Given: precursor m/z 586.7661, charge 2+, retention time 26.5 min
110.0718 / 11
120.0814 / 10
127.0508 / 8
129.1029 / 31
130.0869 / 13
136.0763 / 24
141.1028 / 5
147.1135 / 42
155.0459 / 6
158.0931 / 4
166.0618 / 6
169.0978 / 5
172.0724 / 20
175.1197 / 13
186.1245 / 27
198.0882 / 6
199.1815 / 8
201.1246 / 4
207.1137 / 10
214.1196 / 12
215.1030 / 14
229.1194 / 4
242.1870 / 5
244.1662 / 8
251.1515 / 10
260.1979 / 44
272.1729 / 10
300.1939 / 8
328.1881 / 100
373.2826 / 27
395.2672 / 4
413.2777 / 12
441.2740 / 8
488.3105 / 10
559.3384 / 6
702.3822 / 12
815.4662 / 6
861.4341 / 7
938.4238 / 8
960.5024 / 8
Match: AYNDELEYR [good]
Molecular formula: C51H73N13O19 | Calculated mass: 1171.5146 Da | Error: +2.6 ppm | Explained intensity: 10% | Bond coverage: 2 of 8 | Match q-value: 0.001
Fragment assignments:
136.0763 → imm. Y
175.1197 → y1
207.1137 → a2
938.4238 → y7
158.0931 → y1-NH3

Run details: Digestion enzyme: trypsin. The data were collected using HCD fragmentation.